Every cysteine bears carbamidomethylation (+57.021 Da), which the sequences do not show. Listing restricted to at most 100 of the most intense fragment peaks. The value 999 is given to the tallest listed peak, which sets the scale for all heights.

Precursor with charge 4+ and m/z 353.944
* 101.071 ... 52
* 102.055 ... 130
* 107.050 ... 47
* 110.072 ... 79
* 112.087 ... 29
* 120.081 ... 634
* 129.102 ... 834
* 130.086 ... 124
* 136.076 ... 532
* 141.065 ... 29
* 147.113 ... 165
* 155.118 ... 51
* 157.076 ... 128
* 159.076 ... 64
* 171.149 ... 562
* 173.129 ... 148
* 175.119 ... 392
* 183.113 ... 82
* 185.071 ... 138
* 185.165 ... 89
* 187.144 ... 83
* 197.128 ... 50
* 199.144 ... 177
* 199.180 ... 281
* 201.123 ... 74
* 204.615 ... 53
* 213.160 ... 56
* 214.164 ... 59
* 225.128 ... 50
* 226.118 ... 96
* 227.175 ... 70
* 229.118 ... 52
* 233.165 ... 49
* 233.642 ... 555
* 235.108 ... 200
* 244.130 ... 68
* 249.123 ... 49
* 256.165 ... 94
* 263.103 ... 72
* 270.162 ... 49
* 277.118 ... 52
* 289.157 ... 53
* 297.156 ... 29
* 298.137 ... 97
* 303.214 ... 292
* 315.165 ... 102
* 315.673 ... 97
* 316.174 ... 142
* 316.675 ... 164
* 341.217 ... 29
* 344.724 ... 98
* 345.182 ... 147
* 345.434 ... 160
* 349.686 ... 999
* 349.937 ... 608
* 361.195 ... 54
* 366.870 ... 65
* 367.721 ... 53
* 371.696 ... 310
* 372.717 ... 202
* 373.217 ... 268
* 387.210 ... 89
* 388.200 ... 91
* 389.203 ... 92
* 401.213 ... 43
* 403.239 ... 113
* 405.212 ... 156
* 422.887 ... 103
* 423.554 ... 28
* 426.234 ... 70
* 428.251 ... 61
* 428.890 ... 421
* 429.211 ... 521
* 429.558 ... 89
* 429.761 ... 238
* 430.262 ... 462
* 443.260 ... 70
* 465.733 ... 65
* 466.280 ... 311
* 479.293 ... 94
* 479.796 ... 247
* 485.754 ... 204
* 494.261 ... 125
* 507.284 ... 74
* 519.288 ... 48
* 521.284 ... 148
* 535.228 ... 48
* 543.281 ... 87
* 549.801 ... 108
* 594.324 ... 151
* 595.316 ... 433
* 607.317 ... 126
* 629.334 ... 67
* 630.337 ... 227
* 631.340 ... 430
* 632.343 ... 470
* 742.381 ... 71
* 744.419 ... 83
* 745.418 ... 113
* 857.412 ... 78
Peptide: KADKLDFEYKR (confidence 99%)
Chemical formula: C64H101N17O19
Monoisotopic mass: 1411.7460 Da
Share of listed intensity explained: 49%
Bond coverage: 10 of 10
Protein match: Protein Hook homolog 3 (HOOK3, Q86VS8)
Location: 388-398
Species: Homo sapiens
Observed mass: 1411.747 Da
Residues whose order the peaks leave open: none
Peak identities:
- 349.686: parent-NH3^4
- 120.081: Imm-F
- 349.937: parent-NH3^4 13C
- 233.642: y3^2
- 136.076: Imm-Y
- 429.211: y6^2
- 595.316: y4
- 428.890: y10^3
- 175.119: y1
- 466.280: y3
- 371.696: y5^2
- 303.214: y2
- 485.754: y7^2
- 235.108: internal-DF-CO
- 405.212: y9^3
- 102.055: Imm-E
- 607.317: y9^2
- 549.801: y8^2
- 315.165: b3
- 298.137: b3-NH3
- 183.113: b2-NH3
- 857.412: y6
- 201.123: internal-LD-CO
- 263.103: internal-DF
- 742.381: y5
- 443.260: b4
- 426.234: b4-NH3
- 244.130: internal-DK
- 465.733: b8-NH3^2
- 366.870: y8^3
- 428.251: internal-ADKL
- 289.157: y4-H2O^2
- 229.118: internal-LD
- 277.118: internal-FE
- 225.128: y3-NH3^2
- 270.162: b5-NH3^2
- 249.123: internal-FE-CO
- 401.213: b7-NH3^2
- 297.156: b3-H2O
- 112.087: Imm-R-NH3

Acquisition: Derived from Homo sapiens. Sample details: material: glioblastoma cell line cells. Fragmentation type: HCD.